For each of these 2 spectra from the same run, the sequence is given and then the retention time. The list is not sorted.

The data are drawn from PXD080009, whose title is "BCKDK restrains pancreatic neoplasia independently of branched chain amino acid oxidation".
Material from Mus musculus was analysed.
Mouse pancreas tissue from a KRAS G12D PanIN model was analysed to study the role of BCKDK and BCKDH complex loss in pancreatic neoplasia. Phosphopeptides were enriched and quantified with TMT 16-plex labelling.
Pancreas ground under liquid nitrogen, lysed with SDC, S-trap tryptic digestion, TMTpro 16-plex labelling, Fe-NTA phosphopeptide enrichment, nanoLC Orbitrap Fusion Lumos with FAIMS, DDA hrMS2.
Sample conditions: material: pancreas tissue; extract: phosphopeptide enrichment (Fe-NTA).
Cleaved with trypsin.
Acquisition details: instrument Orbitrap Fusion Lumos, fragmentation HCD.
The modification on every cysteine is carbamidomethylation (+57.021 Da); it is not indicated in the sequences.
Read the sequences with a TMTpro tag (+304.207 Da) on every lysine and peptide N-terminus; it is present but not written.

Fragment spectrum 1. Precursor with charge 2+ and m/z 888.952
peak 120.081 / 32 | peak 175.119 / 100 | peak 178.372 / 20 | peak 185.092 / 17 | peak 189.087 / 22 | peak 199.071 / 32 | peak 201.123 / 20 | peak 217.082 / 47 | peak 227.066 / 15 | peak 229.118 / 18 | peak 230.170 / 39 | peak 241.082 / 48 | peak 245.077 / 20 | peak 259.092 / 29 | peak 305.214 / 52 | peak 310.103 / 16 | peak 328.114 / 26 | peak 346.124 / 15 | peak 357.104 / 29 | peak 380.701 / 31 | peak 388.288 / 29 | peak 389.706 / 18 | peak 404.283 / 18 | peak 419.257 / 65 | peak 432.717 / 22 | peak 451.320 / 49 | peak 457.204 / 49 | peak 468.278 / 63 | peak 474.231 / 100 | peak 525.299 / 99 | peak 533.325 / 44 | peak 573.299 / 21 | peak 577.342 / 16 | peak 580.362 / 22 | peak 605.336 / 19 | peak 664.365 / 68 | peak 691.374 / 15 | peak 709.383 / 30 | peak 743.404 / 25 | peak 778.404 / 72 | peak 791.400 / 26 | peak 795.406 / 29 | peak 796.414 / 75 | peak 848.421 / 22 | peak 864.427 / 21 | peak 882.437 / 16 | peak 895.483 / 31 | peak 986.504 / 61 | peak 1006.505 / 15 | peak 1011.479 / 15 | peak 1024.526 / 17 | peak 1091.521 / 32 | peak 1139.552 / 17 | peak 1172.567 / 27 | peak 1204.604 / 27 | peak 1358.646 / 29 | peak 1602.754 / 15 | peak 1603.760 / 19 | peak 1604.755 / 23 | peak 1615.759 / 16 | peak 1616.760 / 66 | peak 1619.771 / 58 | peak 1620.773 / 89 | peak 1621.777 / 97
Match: NWGEGWGLVPSDR [99%]
Peak labels:
175.119 y1
305.214 whole tag
419.257 b1
457.204 y4-NH3
474.231 y4
573.299 y5
577.342 a2
605.336 b2
743.404 y7
791.400 b4
848.421 b5
986.504 y9
1091.521 b7
1172.567 y11
1204.604 b8
1358.646 y12
tR = 123.3 min

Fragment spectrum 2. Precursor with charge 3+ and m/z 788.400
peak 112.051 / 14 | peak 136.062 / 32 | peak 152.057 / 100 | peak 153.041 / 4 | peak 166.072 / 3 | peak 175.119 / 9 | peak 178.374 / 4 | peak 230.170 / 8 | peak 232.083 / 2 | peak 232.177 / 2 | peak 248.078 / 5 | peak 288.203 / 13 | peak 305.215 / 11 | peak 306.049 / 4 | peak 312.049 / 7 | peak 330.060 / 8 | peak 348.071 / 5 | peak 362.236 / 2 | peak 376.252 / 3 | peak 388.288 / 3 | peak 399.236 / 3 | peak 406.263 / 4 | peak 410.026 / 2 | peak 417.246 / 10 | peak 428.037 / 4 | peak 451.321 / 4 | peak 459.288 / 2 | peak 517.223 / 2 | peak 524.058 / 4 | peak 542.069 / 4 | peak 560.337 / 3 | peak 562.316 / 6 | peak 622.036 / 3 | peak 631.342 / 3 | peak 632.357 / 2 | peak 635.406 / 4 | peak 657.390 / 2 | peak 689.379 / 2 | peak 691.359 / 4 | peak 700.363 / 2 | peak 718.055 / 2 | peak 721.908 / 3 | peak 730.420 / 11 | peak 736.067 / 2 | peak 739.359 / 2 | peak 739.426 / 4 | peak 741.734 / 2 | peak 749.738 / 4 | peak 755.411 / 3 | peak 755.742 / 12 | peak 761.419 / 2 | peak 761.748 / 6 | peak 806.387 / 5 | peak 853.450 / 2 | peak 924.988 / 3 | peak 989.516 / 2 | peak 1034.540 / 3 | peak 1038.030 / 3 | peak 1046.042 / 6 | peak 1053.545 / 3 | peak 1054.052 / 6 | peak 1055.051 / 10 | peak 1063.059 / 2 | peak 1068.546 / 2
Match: AEADDGKRNS(ph)VDELR [99%]
Peak labels:
175.119 y1
288.203 y2
305.215 whole tag
376.252 b1
399.236 y3-H2O
417.246 y3
631.342 y5
691.359 b4
700.363 y6-H3PO4
730.420 y10-H3PO4 2+
755.742 p-H3PO4 3+
806.387 b5
924.988 b12-H3PO4 2+
989.516 b13-H3PO4 2+
tR = 57.7 min